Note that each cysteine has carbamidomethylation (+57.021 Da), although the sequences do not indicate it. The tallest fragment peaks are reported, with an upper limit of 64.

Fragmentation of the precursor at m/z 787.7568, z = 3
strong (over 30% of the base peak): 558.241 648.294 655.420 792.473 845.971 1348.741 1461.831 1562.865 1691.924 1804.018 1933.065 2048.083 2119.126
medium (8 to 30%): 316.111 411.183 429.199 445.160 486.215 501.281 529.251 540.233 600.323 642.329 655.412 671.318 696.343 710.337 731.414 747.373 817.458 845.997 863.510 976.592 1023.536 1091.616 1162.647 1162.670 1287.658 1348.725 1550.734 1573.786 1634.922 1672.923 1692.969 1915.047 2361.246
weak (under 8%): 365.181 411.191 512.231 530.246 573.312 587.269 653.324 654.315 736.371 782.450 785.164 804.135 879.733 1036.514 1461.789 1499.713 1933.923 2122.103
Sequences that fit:
  EIADEIGATLWADIAHPAGLVAK - confident, 99%
Formula: C107H169N27O33
Calculated mass: 2360.2376 Da
Precursor mass error: +4.6 ppm
Intensity explained: 63%
Bond coverage: 15 of 22
Source protein: Serine hydroxymethyltransferase (glyA, A0A3M7TFI4)
Protein's organism: Chryseobacterium nematophagum
Fragment ions:
2119.126 → y21
845.971 → y17++
1348.741 → y13
1804.018 → y18
1562.865 → y15
1461.831 → y14
2048.083 → y20
558.241 → b5
1933.065 → y19
792.473 → y8
540.233 → b5-H2O
655.412 → y7
2361.246 → precursor
863.510 → y9
731.414 → y14++
1672.923 → y17-H2O
1162.647 → y12
710.337 → b7-H2O
1915.047 → y19-H2O
1091.616 → y11
671.318 → b6
976.592 → y10
817.458 → y16++
429.199 → b4
411.191 → b4-H2O
530.246 → a5
653.324 → b6-H2O
573.312 → y12-NH3++

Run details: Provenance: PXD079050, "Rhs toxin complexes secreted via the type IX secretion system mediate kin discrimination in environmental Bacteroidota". Species of origin: Chryseobacterium nematophagum. Sample details: material: culture supernatant (secreted proteins); time: overnight culture; extract: TCA precipitation. Digestion was done with trypsin. Analysis was carried out on timsTOF HT.